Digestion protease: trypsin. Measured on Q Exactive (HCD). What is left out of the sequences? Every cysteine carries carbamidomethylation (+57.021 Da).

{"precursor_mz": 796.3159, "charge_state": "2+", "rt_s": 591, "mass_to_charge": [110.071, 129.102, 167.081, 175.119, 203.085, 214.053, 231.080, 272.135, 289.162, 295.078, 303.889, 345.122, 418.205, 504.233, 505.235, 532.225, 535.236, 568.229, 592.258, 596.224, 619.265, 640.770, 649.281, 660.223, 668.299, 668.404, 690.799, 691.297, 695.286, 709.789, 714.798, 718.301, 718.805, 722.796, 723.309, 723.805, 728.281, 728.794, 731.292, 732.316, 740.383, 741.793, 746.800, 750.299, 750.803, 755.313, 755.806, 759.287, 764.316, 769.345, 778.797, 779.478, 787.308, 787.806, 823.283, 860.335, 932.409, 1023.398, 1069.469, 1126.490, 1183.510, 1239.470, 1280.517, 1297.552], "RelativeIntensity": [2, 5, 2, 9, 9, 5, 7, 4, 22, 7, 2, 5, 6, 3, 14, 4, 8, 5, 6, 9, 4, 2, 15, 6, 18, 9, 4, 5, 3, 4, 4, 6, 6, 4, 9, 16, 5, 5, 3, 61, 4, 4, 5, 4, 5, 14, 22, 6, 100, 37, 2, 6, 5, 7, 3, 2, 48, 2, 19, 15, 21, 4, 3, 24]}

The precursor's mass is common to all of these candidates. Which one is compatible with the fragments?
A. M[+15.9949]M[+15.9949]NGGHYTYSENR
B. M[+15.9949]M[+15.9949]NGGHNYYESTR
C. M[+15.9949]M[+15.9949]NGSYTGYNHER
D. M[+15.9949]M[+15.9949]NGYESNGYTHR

A

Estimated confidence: 99%
Fragment matches:
  764.316 prec-CH4SO++
  932.409 y(7)
  769.345 y(6)
  1297.552 y(11)
  289.162 y(2)
  1183.510 y(10)
  1069.469 y(8)
  668.299 y(5)
  649.281 y(11)++
  1126.490 y(9)
  505.235 y(4)
  175.119 y(1)
  596.224 b(6)-CH4SO
  535.236 y(8)++
  787.806 prec-NH3++
  295.078 b(2)
  231.080 b(2)-CH4SO
  759.287 b(7)-CH4SO
  660.223 b(6)
  418.205 y(3)
  592.258 y(10)++
  691.297 y(12)-CH4SO++ 13C
  787.308 prec-H2O++
  345.122 b(3)-CH4SO
  690.799 y(12)-CH4SO++
  1239.470 b(11)-CH4SO
  272.135 y(2)-NH3
  722.796 y(12)++
  823.283 b(7)
  1280.517 y(11)-NH3
  1023.398 b(9)-CH4SO
  860.335 b(8)-CH4SO
  110.071 immonium H
  640.770 y(11)-NH3++